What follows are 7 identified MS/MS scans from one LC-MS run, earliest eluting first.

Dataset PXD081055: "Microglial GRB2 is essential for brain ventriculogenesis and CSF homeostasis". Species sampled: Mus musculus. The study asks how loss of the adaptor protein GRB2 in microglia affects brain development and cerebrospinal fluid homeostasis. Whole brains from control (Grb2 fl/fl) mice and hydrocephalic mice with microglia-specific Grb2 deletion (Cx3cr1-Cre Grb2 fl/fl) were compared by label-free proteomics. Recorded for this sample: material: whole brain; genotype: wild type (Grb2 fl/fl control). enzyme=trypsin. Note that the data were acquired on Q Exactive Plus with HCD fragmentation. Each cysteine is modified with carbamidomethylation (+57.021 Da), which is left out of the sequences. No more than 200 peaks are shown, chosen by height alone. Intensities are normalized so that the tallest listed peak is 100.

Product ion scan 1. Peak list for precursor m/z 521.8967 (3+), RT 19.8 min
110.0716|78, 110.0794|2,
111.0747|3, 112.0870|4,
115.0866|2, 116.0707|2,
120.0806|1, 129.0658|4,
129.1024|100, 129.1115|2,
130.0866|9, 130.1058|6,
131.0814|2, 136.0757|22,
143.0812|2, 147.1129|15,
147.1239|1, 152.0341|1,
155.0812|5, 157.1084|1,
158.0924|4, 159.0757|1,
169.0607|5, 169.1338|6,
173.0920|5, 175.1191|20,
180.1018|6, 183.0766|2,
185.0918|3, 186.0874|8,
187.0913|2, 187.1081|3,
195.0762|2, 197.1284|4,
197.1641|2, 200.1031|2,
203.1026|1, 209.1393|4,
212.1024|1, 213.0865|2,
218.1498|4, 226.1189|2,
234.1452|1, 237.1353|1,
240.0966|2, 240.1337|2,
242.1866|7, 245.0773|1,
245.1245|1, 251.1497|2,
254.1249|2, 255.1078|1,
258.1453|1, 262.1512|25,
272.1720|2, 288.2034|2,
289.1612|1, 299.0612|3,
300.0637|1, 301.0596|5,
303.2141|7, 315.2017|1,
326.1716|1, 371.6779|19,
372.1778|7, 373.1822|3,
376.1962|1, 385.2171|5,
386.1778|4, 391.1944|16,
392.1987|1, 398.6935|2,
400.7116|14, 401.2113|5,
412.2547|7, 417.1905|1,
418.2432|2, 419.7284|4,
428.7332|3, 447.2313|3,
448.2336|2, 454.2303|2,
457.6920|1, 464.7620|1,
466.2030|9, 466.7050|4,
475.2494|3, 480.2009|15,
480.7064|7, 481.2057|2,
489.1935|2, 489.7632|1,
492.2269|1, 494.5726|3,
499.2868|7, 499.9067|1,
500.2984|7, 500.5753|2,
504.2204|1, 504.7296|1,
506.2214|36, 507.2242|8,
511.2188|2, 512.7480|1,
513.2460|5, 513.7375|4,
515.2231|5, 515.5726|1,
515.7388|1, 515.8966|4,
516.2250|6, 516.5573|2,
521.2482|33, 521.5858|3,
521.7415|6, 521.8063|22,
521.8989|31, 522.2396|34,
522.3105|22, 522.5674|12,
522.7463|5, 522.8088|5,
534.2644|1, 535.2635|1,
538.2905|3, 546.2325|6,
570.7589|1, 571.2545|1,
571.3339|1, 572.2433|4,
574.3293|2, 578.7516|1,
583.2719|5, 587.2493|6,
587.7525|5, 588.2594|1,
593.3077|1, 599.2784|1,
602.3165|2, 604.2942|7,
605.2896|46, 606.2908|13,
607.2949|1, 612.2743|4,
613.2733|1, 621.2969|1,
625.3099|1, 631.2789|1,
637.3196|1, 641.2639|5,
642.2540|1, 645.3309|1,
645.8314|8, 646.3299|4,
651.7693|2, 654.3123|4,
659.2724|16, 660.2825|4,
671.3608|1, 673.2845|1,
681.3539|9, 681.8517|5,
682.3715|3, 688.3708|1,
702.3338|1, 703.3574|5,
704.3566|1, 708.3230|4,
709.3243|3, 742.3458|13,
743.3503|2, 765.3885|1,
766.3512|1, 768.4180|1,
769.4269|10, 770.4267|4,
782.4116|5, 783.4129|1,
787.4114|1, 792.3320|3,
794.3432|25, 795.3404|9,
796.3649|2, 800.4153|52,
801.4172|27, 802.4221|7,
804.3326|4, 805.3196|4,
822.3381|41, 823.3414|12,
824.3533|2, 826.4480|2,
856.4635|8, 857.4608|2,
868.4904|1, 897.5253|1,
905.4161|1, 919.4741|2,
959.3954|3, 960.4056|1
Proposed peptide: NRDEGSYHVDESR (0.99)
Assigned peaks: 110.0716 Imm-H | 111.0747 Imm-H isotope | 112.0870 Imm-R-NH3 | 136.0757 Imm-Y | 157.1084 y1-H2O | 158.0924 y1-NH3 | 175.1191 y1 | 209.1393 HV-CO internal | 237.1353 HV internal | 245.0773 DE internal | 245.1245 y2-NH3 | 254.1249 b2-NH3 | 262.1512 y2 | 371.6779 y6^2 | 372.1778 y6^2 isotope | 373.1822 y3-H2O | 386.1778 b3 | 391.1944 y3 | 392.1987 y3 isotope | 480.2009 b8^2 | 480.7064 b8^2 isotope | 481.2057 HVDE internal | 489.1935 y4-NH3 | 506.2214 y4 | 507.2242 y4 isotope | 515.2231 b4 | 515.8966 parent-H2O^3 | 516.2250 parent-NH3^3 | 516.5573 parent-NH3^3 isotope | 521.8989 parent^3 | 572.2433 b5 | 587.2493 b10^2 | 587.7525 b10^2 isotope | 588.2594 b10^2 2nd isotope | 605.2896 y5 | 606.2908 y5 isotope | 607.2949 y5 2nd isotope | 631.2789 a6 | 641.2639 b6-H2O | 642.2540 b6-NH3 | 651.7693 b11^2 | 659.2724 b6 | 742.3458 y6 | 743.3503 y6 isotope | 794.3432 a7 | 795.3404 a7 isotope | 804.3326 b7-H2O | 805.3196 b7-NH3 | 822.3381 b7 | 823.3414 b7 isotope | 905.4161 y7 | 959.3954 b8 | 960.4056 b8 isotope

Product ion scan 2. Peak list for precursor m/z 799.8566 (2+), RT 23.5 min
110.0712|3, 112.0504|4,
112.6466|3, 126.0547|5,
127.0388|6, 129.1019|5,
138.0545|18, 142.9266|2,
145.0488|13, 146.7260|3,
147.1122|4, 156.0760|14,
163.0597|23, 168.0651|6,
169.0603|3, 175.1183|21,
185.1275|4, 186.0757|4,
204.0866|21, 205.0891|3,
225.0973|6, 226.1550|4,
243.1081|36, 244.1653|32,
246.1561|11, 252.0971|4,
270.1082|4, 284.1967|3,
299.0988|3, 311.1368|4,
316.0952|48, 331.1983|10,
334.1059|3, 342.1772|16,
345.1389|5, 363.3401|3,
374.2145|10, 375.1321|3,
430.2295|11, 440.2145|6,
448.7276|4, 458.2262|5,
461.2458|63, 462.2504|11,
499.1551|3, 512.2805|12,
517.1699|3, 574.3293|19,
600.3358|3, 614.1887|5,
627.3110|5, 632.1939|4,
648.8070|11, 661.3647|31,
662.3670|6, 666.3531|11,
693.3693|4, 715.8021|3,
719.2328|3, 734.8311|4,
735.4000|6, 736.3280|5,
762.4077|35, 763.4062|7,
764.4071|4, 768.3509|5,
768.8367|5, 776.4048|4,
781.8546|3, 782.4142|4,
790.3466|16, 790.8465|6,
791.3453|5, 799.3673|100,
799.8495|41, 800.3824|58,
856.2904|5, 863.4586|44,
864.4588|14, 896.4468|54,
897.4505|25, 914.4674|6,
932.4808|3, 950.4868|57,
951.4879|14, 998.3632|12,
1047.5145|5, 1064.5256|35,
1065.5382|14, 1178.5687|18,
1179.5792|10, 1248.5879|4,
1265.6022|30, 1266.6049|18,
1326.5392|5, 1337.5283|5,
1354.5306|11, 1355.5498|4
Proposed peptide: EGM(ox)SNNSTTSISQAR (0.99)
Assigned peaks: 169.0603 b2-H2O | 175.1183 y1 | 246.1561 y2 | 270.1082 b3-CH4SO | 316.0952 b3-H2O | 334.1059 b3 | 374.2145 y3 | 461.2458 y4 | 462.2504 y4 isotope | 517.1699 b5-H2O | 574.3293 y5 | 632.1939 b6-NH3 | 661.3647 y6 | 662.3670 y6 isotope | 719.2328 b7-NH3 | 762.4077 y7 | 763.4062 y7 isotope | 764.4071 y7 2nd isotope | 863.4586 y8 | 864.4588 y8 isotope | 932.4808 y9-H2O | 950.4868 y9 | 951.4879 y9 isotope | 1047.5145 y10-NH3 | 1064.5256 y10 | 1065.5382 y10 isotope | 1178.5687 y11 | 1179.5792 y11 isotope | 1248.5879 y12-NH3 | 1265.6022 y12 | 1266.6049 y12 isotope

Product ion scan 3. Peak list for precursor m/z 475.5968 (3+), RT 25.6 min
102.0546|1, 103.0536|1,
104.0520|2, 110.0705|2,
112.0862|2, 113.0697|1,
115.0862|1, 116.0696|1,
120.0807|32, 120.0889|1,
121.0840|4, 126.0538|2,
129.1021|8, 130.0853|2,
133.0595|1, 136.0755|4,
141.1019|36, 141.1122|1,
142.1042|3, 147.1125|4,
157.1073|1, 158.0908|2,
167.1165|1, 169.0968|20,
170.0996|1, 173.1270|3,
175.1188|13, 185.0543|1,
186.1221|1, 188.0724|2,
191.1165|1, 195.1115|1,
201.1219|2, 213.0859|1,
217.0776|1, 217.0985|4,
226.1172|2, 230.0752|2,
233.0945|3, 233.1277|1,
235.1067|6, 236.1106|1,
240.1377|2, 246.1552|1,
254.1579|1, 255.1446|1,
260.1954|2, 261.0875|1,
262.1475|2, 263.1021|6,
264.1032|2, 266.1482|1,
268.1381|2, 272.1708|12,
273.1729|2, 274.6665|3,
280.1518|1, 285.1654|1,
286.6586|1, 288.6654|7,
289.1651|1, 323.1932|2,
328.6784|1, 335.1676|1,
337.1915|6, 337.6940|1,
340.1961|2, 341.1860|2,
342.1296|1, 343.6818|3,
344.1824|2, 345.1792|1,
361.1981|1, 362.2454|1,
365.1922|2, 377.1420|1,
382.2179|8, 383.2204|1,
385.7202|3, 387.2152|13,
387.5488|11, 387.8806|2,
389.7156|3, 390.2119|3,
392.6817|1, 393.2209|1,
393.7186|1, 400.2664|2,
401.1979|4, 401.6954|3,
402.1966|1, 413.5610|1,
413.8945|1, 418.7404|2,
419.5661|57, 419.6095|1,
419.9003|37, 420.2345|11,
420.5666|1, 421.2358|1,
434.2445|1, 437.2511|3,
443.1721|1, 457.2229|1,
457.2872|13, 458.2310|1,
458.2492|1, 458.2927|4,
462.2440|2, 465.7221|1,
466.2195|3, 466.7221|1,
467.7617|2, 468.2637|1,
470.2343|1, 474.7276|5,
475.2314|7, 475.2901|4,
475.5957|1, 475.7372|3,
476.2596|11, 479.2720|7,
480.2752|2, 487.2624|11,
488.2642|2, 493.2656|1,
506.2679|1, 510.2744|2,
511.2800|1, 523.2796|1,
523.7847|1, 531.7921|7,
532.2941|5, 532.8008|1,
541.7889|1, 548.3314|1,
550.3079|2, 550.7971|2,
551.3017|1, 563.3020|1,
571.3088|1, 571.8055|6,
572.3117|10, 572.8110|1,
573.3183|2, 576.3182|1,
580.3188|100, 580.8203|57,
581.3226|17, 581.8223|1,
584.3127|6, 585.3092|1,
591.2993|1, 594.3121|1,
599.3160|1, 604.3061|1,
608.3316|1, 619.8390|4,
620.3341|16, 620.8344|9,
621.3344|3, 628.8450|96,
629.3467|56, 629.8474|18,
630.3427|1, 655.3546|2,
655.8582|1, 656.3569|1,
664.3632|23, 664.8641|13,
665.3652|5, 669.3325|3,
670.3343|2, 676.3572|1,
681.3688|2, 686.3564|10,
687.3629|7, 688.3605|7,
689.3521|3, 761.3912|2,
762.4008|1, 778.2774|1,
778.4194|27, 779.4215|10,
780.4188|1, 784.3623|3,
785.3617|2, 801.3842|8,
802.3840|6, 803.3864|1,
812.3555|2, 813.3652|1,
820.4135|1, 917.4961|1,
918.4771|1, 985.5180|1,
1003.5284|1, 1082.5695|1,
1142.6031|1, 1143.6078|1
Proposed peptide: PAPPQRPPPPSGAR (0.90)
Assigned peaks: 112.0862 Imm-R-NH3 | 141.1019 a2 | 142.1042 a2 isotope | 157.1073 y1-H2O | 158.0908 y1-NH3 | 167.1165 PP-CO internal | 169.0968 b2 | 170.0996 b2 isotope | 175.1188 y1 | 195.1115 PP internal | 226.1172 PQ internal | 246.1552 y2 | 266.1482 b3 | 285.1654 y3-H2O | 341.1860 y7^2 | 382.2179 PQR internal | 383.2204 PQR internal isotope | 387.2152 y11^3 | 387.5488 y11^3 isotope | 387.8806 y11^3 2nd isotope | 389.7156 y8^2 | 390.2119 y4 | 419.5661 y12^3 | 419.9003 y12^3 isotope | 420.2345 y12^3 2nd isotope | 420.5666 y12^3 3rd isotope | 467.7617 y9^2 | 468.2637 y9^2 isotope | 470.2343 y5-NH3 | 475.5957 parent^3 | 479.2720 PPQR internal | 480.2752 PPQR internal isotope | 487.2624 y5 | 488.2642 y5 isotope | 523.2796 y10-NH3^2 | 523.7847 y10-NH3^2 isotope | 531.7921 y10^2 | 532.2941 y10^2 isotope | 532.8008 y10^2 2nd isotope | 571.3088 y11-H2O^2 | 571.8055 y11-NH3^2 | 580.3188 y11^2 | 580.8203 y11^2 isotope | 581.3226 y11^2 2nd isotope | 581.8223 y11^2 3rd isotope | 584.3127 y6 | 619.8390 y12-H2O^2 | 620.3341 y12-NH3^2 | 620.8344 y12-NH3^2 isotope | 621.3344 y12-NH3^2 2nd isotope | 628.8450 y12^2 | 629.3467 y12^2 isotope | 629.8474 y12^2 2nd isotope | 655.3546 y13-H2O^2 | 655.8582 y13-H2O^2 isotope | 656.3569 y13-H2O^2 2nd isotope | 664.3632 y13^2 | 664.8641 y13^2 isotope | 665.3652 y13^2 2nd isotope | 681.3688 y7 | 761.3912 y8-NH3 | 762.4008 y8-NH3 isotope | 778.4194 y8 | 779.4215 y8 isotope | 780.4188 y8 2nd isotope | 917.4961 y9-NH3 | 1142.6031 y11-NH3 | 1143.6078 y11-NH3 isotope

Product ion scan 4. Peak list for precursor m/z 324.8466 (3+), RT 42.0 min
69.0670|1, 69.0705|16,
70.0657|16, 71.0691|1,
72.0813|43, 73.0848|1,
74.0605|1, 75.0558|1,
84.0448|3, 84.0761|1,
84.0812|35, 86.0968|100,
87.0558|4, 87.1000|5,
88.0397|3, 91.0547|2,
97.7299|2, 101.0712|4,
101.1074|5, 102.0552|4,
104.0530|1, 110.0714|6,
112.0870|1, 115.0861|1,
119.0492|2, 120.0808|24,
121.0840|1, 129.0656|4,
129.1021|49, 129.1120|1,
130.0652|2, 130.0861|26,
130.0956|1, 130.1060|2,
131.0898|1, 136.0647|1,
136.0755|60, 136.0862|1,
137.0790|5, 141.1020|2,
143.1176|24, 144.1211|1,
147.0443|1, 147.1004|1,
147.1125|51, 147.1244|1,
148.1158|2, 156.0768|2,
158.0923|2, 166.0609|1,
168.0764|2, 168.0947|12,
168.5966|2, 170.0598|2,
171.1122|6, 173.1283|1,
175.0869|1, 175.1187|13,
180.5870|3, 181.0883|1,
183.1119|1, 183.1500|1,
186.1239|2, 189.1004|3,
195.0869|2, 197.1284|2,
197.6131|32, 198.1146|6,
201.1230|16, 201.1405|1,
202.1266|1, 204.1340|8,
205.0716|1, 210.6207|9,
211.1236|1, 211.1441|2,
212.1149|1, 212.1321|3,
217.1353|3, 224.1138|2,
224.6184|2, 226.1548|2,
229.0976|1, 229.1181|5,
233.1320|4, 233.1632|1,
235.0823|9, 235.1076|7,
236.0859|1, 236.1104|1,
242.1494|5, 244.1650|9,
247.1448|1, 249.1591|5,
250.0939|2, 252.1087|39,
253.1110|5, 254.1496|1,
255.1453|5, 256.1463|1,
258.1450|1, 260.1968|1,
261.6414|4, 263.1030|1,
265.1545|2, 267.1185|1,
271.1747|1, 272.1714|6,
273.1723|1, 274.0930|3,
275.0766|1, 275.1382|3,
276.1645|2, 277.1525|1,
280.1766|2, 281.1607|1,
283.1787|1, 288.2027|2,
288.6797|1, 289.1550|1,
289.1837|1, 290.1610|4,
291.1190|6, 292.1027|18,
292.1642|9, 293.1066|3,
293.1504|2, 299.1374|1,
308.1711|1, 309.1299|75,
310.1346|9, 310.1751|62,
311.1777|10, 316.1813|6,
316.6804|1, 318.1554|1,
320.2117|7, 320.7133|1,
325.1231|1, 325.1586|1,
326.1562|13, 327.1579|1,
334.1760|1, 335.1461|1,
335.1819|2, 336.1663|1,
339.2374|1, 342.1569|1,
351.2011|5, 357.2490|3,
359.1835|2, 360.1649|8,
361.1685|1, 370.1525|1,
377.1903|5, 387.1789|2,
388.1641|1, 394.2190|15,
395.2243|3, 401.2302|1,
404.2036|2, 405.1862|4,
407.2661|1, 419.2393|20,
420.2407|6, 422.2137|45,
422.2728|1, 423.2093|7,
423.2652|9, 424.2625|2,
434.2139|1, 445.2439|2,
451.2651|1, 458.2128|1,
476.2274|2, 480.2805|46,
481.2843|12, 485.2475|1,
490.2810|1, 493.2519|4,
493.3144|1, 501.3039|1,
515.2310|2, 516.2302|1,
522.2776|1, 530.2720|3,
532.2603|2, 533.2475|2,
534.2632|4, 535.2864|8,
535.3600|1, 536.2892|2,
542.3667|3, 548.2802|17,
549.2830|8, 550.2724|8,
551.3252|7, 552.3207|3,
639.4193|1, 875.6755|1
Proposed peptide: NHGIAGLYK (0.99)
Assigned peaks: 74.0605 y1^2 | 84.0812 Imm-K-NH3 | 86.0968 Imm-L/I | 87.0558 a1 | 87.1000 Imm-L/I isotope | 101.0712 AG-CO internal | 101.1074 Imm-K | 110.0714 Imm-H | 129.0656 AG internal | 129.1021 y1-H2O | 130.0861 y1-NH3 | 131.0898 y1-NH3 isotope | 136.0755 Imm-Y | 137.0790 Imm-Y isotope | 143.1176 GI-CO internal | 144.1211 GI-CO internal isotope | 147.1125 y1 | 148.1158 y1 isotope | 171.1122 GI internal | 195.0869 HG internal | 212.1321 y3^2 | 224.1138 a2 | 235.0823 b2-NH3 | 236.0859 b2-NH3 isotope | 242.1494 GIA internal | 249.1591 LY-CO internal | 252.1087 b2 | 253.1110 b2 isotope | 276.1645 y5^2 | 277.1525 LY internal | 291.1190 b3-H2O | 292.1027 b3-NH3 | 292.1642 y2-H2O | 293.1066 b3-NH3 isotope | 293.1504 y2-NH3 | 308.1711 HGI internal | 309.1299 b3 | 310.1346 b3 isotope | 310.1751 y2 | 311.1777 y2 isotope | 334.1760 GLY internal | 394.2190 a4 | 395.2243 a4 isotope | 404.2036 b4-H2O | 405.1862 b4-NH3 | 422.2137 b4 | 476.2274 b5-NH3 | 480.2805 y4 | 481.2843 y4 isotope | 493.2519 b5 | 522.2776 a6 | 532.2603 b6-H2O | 533.2475 b6-NH3 | 550.2724 b6

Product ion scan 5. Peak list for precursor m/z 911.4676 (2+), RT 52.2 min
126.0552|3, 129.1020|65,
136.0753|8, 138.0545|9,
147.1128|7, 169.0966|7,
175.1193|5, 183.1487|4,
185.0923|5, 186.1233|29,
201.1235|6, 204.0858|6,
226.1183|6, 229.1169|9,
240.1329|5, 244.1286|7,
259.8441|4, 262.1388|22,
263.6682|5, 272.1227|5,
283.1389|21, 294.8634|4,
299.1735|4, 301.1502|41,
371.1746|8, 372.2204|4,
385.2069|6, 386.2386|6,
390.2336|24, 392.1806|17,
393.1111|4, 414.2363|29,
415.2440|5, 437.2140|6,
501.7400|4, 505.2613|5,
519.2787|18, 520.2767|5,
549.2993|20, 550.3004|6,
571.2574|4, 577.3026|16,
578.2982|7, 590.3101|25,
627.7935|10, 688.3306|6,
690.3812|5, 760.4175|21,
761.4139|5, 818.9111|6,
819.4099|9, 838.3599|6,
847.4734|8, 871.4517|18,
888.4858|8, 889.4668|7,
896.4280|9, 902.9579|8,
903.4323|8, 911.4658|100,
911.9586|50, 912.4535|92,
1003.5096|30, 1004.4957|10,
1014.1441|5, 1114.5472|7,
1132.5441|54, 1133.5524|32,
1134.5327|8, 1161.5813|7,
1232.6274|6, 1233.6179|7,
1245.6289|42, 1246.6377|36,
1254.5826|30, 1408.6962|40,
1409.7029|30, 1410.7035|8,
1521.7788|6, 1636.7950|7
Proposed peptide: GKDLYLEDQGLAEKDK (0.99)
Assigned peaks: 129.1020 y1-H2O | 136.0753 Imm-Y | 147.1128 y1 | 169.0966 b2-NH3 | 186.1233 b2 | 201.1235 DL-CO internal | 229.1169 DL internal | 244.1286 y2-H2O | 262.1388 y2 | 283.1389 b3-H2O | 299.1735 QGL internal | 301.1502 b3 | 372.2204 y3-H2O | 386.2386 a4 | 390.2336 y3 | 392.1806 DLY internal | 414.2363 b4 | 505.2613 DLYL internal | 519.2787 y4 | 520.2767 KDLY internal | 549.2993 a5 | 550.3004 a5 isotope | 577.3026 b5 | 590.3101 y5 | 690.3812 b6 | 760.4175 y7 | 761.4139 y7 isotope | 818.9111 y14^2 | 819.4099 y14^2 isotope | 871.4517 y8-NH3 | 888.4858 y8 | 902.9579 parent-NH3^2 | 911.4658 parent^2 | 1003.5096 y9 | 1114.5472 y10-H2O | 1132.5441 y10 | 1133.5524 y10 isotope | 1232.6274 b11 | 1245.6289 y11 | 1246.6377 y11 isotope | 1408.6962 y12 | 1409.7029 y12 isotope | 1410.7035 y12 2nd isotope | 1521.7788 y13 | 1636.7950 y14

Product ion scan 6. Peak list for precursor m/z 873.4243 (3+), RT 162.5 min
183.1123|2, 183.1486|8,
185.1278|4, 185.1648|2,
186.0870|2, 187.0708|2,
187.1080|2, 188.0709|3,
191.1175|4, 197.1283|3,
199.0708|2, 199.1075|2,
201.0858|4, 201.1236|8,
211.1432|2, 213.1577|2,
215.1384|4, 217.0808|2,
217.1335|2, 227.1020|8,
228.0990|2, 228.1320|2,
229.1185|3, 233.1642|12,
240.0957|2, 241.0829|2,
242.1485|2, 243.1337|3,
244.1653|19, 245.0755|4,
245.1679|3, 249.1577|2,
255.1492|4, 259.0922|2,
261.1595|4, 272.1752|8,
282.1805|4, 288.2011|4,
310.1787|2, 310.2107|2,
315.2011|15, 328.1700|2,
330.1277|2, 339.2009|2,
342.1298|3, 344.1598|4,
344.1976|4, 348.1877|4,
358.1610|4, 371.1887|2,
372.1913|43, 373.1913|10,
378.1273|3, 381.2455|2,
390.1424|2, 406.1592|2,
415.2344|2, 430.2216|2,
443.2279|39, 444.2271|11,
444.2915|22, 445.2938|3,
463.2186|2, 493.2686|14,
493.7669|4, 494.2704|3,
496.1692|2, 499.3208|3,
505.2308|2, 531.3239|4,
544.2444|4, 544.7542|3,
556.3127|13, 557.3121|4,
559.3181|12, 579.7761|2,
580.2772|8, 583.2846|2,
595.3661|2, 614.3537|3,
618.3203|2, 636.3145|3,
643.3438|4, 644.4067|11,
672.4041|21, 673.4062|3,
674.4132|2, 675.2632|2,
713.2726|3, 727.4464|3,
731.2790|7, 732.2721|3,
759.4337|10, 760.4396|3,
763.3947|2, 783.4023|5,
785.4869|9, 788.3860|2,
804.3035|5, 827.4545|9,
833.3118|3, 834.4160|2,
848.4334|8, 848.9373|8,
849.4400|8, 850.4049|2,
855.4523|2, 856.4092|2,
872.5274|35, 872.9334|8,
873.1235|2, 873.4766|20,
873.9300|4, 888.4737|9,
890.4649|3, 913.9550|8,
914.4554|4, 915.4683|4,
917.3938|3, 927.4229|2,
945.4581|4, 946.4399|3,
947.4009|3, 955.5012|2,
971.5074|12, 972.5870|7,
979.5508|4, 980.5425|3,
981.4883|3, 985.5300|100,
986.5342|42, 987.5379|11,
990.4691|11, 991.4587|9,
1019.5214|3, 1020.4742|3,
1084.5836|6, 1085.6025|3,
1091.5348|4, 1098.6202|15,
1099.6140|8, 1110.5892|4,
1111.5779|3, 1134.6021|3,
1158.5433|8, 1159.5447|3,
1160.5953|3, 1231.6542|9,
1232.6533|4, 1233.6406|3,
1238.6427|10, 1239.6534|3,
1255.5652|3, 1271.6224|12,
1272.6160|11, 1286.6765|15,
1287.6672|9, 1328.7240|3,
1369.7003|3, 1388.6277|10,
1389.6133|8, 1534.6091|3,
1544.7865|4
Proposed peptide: EEGSEQAPVM(ox)SEDELVSIIDGVLR (0.90)
Assigned peaks: 241.0829 b2-H2O | 259.0922 b2 | 288.2011 y2 | 444.2915 y4 | 445.2938 y4 isotope | 559.3181 y5 | 672.4041 y6 | 673.4062 y6 isotope | 674.4132 y6 2nd isotope | 713.2726 b7-H2O | 731.2790 b7 | 785.4869 y7 | 927.4229 b9 | 971.5074 y18-NH3^2 | 1328.7240 y12 | 1534.6091 b14 | 1544.7865 y14

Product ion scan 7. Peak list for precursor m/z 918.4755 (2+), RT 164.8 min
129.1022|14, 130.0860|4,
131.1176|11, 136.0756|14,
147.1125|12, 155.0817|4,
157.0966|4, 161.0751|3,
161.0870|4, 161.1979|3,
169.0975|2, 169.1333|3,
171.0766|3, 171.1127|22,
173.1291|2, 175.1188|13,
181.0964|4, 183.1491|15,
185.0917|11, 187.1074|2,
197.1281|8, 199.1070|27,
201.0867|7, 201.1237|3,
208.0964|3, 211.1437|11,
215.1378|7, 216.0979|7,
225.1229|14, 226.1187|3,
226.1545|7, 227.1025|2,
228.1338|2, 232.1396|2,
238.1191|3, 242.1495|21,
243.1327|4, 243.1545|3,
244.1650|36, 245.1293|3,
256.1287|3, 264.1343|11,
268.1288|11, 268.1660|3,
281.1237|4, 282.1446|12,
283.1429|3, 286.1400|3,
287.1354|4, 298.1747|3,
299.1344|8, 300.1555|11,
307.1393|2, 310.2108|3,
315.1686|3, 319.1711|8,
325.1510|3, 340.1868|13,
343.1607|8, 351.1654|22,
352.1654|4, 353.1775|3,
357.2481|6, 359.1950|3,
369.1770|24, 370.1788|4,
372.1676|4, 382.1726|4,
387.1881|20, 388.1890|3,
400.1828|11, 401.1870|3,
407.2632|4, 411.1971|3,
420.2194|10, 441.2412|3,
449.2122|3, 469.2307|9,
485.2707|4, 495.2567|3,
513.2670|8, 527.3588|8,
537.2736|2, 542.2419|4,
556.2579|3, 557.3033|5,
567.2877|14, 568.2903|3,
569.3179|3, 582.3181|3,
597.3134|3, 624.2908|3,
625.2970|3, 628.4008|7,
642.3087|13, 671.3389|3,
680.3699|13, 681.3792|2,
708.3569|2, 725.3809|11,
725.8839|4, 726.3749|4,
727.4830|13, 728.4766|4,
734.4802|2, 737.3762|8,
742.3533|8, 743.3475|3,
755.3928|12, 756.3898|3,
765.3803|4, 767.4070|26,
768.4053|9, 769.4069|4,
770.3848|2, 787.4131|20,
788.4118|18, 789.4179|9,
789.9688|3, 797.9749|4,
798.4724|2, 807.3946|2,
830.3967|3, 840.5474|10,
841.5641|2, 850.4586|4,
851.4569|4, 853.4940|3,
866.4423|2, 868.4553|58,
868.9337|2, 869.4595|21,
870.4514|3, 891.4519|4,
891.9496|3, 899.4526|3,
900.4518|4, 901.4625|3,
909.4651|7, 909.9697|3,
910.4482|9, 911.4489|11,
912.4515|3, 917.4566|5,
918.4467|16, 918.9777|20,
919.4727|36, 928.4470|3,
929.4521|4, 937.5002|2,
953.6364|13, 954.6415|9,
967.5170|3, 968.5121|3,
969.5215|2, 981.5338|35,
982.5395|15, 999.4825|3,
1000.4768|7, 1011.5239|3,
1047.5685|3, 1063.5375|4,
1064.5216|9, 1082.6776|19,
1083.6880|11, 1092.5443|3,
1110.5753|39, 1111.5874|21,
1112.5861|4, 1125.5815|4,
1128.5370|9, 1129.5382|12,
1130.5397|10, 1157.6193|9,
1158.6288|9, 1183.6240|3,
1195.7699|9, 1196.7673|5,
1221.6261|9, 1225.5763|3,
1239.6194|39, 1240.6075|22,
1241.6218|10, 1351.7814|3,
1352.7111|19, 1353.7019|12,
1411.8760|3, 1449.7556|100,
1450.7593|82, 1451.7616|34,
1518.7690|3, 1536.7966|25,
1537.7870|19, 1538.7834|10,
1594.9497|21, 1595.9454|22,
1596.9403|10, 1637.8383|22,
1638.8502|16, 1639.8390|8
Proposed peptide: TPTSPLEELTSLFTSGR (0.99)
Assigned peaks: 157.0966 SP-CO internal | 171.1127 a2 | 173.1291 SL-CO internal | 175.1188 y1 | 181.0964 b2-H2O | 183.1491 PL-CO internal | 185.0917 SP internal | 197.1281 LT-H2O internal | 199.1070 b2 | 201.1237 SL internal | 211.1437 PL internal | 215.1378 LT internal | 225.1229 LE-H2O internal | 232.1396 y2 | 243.1327 LE internal | 268.1288 PTS-H2O internal | 282.1446 b3-H2O | 286.1400 PTS internal | 298.1747 SPL internal | 300.1555 b3 | 319.1711 y3 | 340.1868 PLE internal | 359.1950 a4 | 369.1770 b4-H2O | 370.1788 b4-H2O isotope | 387.1881 b4 | 388.1890 b4 isotope | 420.2194 y4 | 469.2307 PLEE internal | 567.2877 y5 | 568.2903 y5 isotope | 680.3699 y6 | 681.3792 y6 isotope | 708.3569 b7-H2O | 725.3809 y13^2 | 725.8839 y13^2 isotope | 726.3749 b7 | 767.4070 y7 | 768.4053 y7 isotope | 769.4069 y7 2nd isotope | 868.4553 y8 | 869.4595 y8 isotope | 909.4651 parent-H2O^2 | 909.9697 parent-H2O^2 isotope | 981.5338 y9 | 982.5395 y9 isotope | 1110.5753 y10 | 1111.5874 y10 isotope | 1112.5861 y10 2nd isotope | 1221.6261 y11-H2O | 1239.6194 y11 | 1352.7111 y12 | 1449.7556 y13 | 1450.7593 y13 isotope | 1451.7616 y13 2nd isotope | 1518.7690 y14-H2O | 1536.7966 y14 | 1537.7870 y14 isotope | 1538.7834 y14 2nd isotope | 1637.8383 y15 | 1638.8502 y15 isotope
Looks chimeric with: AYHEQLSVAEITNACFEPANQMVK [z=3] - 147.1125 y1 | 372.1676 b3 | 742.3533 b6 | 787.4131 y7 | 928.4470 b8 | 999.4825 b9 | 1128.5370 b10 | 1241.6218 b11